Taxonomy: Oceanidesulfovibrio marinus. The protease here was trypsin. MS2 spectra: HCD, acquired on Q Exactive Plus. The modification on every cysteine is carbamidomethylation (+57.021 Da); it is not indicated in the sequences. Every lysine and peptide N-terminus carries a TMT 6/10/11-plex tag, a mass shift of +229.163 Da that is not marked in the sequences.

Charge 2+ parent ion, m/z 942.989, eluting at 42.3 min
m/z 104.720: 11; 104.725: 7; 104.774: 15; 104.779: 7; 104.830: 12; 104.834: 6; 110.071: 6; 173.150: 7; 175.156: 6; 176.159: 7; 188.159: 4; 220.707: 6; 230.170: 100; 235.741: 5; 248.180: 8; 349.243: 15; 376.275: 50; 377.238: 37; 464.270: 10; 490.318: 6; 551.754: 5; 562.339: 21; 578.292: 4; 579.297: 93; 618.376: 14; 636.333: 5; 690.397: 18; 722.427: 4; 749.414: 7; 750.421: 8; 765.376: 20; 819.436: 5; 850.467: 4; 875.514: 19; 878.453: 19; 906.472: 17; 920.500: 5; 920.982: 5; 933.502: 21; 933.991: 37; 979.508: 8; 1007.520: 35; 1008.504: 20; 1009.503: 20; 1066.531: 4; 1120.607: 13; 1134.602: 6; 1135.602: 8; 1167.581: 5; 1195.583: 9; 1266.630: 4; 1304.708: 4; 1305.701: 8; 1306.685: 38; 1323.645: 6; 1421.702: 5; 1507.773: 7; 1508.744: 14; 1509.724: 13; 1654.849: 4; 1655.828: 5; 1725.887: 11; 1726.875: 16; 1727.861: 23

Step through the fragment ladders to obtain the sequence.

Precursor m/z 942.989 at 2+ works out to 1883.963 Da neutral mass.

y ladder as read from the C-terminus, with water plus a proton (19.018) as the base:
y1 376.275: +357.257 = K(+229.16)
y ion 562.339: +186.064 = a mass that would fit W, or A + D, or E + G
y ion 690.397: +128.058 = Q
y ion 819.436: +129.039 = E
y ion 906.472: +87.036 = S
y ion 1007.520: +101.048 = T
y ion 1120.607: +113.087 = L/I
y ion 1306.685: +186.078 = W
y ion 1421.702: +115.017 = D
y ion 1508.744: +87.042 = S
Last y ion to MH+: 376.23 = F with the terminal +229.16

We read the b series from the N-terminus, starting from a proton (1.007):
b1 377.238: +376.231 = F with the terminal +229.16
b2 464.270: +87.032 = S
b3 579.297: +115.027 = D
b4 765.376: +186.079 = W
b5 878.453: +113.077 = L/I
b6 979.508: +101.055 = T
b7 1066.531: +87.023 = S
b8 1195.583: +129.052 = E
b9 1323.645: +128.062 = Q
Step from the final b ion to the whole peptide (MH+ - H2O): 543.32 = a gap of unknown composition

These singly charged ions give only part of the sequence: FSDWLTSEQ(186.064 Da)K. Any L could be I.

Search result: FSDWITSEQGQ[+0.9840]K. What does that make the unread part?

186.064 = GQ[+0.9840] (calculated 186.064)
Its calculated mass is 1883.967 Da, and the precursor gives 1883.963.

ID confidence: secure, 98%
Ions assigned: 230.170 is intact tag, 349.243 is a1, 376.275 is y1, 377.238 is b1, 464.270 is b2, 562.339 is y3, 579.297 is b3, 690.397 is y4, 765.376 is b4, 819.436 is y5, 850.467 is a5, 878.453 is b5, 906.472 is y6, 933.991 is prec-H2O²⁺, 979.508 is b6, 1007.520 is y7, 1066.531 is b7, 1120.607 is y8, 1167.581 is a8, 1195.583 is b8, 1306.685 is y9, 1323.645 is b9, 1421.702 is y10, 1508.744 is y11